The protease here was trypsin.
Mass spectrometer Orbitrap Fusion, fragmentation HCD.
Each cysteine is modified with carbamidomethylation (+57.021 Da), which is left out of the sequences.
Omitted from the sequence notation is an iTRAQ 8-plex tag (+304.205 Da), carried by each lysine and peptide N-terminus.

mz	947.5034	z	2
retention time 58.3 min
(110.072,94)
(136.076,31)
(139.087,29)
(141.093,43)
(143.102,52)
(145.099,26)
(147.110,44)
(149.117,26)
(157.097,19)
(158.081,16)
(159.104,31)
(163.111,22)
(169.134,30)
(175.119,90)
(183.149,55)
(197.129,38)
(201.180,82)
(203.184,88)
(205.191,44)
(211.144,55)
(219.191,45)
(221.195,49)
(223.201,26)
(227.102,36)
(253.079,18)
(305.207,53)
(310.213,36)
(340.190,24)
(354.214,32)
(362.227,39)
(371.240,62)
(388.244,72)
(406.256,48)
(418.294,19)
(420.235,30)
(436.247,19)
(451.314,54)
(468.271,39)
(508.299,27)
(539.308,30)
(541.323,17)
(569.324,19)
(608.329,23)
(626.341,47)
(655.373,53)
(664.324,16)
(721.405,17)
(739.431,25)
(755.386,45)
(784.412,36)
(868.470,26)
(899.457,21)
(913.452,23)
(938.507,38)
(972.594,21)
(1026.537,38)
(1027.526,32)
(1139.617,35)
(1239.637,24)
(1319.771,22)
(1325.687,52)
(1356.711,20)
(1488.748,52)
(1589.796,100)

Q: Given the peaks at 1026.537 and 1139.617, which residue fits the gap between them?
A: The peaks are 113.080 apart, matching leucine or isoleucine (L/I) with residue mass 113.084.

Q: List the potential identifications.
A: {"TYGEILEEFHPVR": 0.99}

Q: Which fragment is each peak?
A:
110.07,imm H
136.08,imm Y
175.12,y1
354.21,y3-NH3
371.24,y3
406.26,b1
508.30,y4
541.32,a2
569.32,b2
608.33,b3-H2O
626.34,b3
655.37,y5
755.39,b4
784.41,y6
868.47,b5
913.45,y7
938.51,parent-H2O²⁺
1026.54,y8
1139.62,y9
1239.64,b8
1325.69,y11
1488.75,y12

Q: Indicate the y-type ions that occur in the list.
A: y1, y3, y4, y5, y6, y7, y8, y9, y11 and y12.